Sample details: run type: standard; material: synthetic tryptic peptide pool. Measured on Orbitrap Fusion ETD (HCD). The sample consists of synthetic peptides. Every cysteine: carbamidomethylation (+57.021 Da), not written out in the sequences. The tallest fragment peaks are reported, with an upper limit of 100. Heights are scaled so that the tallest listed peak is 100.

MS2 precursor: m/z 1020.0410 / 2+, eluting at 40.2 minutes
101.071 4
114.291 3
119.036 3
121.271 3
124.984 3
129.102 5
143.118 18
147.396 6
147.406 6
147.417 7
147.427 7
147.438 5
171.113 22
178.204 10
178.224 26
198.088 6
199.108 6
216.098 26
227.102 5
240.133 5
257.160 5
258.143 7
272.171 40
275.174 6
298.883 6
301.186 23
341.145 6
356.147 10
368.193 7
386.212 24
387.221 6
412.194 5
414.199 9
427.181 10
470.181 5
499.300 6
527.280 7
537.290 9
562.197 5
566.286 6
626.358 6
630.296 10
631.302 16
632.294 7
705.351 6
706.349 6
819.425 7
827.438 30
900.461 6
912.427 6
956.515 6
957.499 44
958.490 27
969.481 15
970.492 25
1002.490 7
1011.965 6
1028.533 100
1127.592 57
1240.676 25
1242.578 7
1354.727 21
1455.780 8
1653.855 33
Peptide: GLSQPTTNLVAGCLQLNPR - almost certain, 99%
Mods: only the fixed ones
Formula: C86H147N27O28S
Monoisotopic mass: 2038.0630 Da
Explained intensity: 65%
Backbone bonds with an ion: 13 of 18
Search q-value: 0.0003
Measured neutral mass: 2038.067 Da
Fragment assignments: {"1028.533": "y_9", "1127.592": "y_10", "957.499": "y_8", "272.171": "y_2", "1653.855": "b_16", "827.438": "y_15++", "958.490": "y_8 iso1", "216.098": "internal-SQ", "1240.676": "y_11", "386.212": "b_4", "171.113": "b_2", "1354.727": "y_12", "143.118": "a_2", "414.199": "internal-SQPT", "1455.780": "y_13", "368.193": "b_4-H2O", "258.143": "b_3", "527.280": "internal-PTTNL", "387.221": "b_4 iso1", "499.300": "y_4", "626.358": "internal-PTTNLV", "900.461": "y_7", "199.108": "internal-PT", "566.286": "b_6-H2O", "198.088": "internal-SQ-H2O", "240.133": "b_3-H2O", "101.071": "imm. Q"}